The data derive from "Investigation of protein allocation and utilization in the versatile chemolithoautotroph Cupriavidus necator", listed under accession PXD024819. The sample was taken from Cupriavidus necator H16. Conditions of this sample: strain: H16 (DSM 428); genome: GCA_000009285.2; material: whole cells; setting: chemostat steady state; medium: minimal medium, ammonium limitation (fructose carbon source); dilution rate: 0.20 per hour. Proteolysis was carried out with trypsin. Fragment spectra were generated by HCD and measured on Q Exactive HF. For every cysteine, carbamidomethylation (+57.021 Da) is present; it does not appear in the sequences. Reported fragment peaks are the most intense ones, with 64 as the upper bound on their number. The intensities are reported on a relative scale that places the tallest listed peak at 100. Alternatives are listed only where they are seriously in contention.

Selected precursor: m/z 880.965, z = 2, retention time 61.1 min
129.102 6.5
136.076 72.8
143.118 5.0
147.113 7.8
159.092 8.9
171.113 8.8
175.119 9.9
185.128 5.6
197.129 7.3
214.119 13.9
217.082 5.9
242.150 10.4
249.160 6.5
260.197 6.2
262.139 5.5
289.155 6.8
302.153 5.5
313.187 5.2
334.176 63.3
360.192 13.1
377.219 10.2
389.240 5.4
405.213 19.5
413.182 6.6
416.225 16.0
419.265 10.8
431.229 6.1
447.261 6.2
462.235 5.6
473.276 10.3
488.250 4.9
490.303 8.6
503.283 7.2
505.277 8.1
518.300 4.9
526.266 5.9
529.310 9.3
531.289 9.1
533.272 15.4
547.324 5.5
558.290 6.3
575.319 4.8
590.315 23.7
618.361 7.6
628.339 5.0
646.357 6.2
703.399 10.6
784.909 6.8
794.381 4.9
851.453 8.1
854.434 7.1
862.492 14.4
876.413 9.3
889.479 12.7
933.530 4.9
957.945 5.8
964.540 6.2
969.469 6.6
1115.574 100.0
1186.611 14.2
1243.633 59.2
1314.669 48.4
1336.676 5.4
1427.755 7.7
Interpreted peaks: 147.113 y1, 262.139 y2, 503.283 y4, 590.315 y5, 703.399 y6, 889.479 y7, 1115.574 y9, 558.290 y9(2+), 1186.611 y10, 1243.633 y11, 1314.669 y12, 1427.755 y13, 171.113 b2, 334.176 b3, 447.261 b4, 518.300 b5, 575.319 b6, 646.357 b7, 129.102 y1-H2O, 854.434 b9-H2O, 143.118 a2, 419.265 a4, 490.303 a5, 547.324 a6, 618.361 a7, 185.128 int(LA), 242.150 int(QL), 313.187 int(LAGA), 405.213 int(GYLA), 413.182 int(PEW), 526.266 int(PEWL), 136.076 imm(Y), 159.092 imm(W)
Rank 1: LGYLAGAPEWLSQLDK - near certain, 99%
Formula: C82H125N19O24
Matched intensity: 70%
Cleavages seen: 12 of 15
Protein match: Histidinol-phosphate aminotransferase (hisC, Q0K688)
Species: Cupriavidus necator
Neutral mass: 1759.915 Da
Order not shown by the fragments: L1-G2, P8-E9, Q13-L14